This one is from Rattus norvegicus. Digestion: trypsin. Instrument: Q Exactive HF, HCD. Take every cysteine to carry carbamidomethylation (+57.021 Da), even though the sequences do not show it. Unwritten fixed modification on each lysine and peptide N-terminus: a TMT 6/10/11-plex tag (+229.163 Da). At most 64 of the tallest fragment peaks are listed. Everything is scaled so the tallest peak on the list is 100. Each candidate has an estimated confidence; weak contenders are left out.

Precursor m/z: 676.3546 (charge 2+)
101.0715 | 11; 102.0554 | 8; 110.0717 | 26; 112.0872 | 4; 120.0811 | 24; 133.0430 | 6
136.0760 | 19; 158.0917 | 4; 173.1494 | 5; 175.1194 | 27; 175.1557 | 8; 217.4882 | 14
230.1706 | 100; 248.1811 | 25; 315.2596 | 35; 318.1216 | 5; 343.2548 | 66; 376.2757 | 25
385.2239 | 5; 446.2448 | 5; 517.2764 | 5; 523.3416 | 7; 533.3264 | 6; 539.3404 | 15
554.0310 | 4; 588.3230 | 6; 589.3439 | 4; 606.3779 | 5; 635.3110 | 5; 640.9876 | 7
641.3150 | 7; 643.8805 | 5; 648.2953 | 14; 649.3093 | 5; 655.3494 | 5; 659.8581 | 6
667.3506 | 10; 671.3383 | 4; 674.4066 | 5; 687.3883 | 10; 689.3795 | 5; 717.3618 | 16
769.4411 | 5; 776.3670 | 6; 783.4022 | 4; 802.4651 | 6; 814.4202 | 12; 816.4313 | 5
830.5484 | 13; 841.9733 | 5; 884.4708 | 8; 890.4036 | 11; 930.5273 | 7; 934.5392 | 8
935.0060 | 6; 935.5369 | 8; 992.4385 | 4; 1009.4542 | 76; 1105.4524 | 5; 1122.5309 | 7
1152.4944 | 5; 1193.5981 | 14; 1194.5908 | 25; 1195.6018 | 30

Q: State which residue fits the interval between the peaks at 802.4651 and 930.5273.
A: They sit 128.0622 apart, and that matches glutamine (Q) (residue mass 128.0586).

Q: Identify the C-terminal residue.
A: Arginine, i.e. R.

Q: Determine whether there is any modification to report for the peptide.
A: No reportable modification.

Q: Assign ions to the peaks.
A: y1 +R 175.12 | y8 1009.45 | b1 +L 343.25 | b4 +PSF 674.41 | b5 +Q 802.47 | b6 +Q 930.53 | y1-NH3 158.09 | y2-NH3 318.12 | a1 315.26 | precursor-H2O 2+ 667.35 | imm Q 101.07 | imm R-NH3 112.09 | imm F 120.08 | imm C(cam) 133.04 | tag ion 230.17

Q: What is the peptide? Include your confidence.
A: {"LPSFQQSCR": "99%"}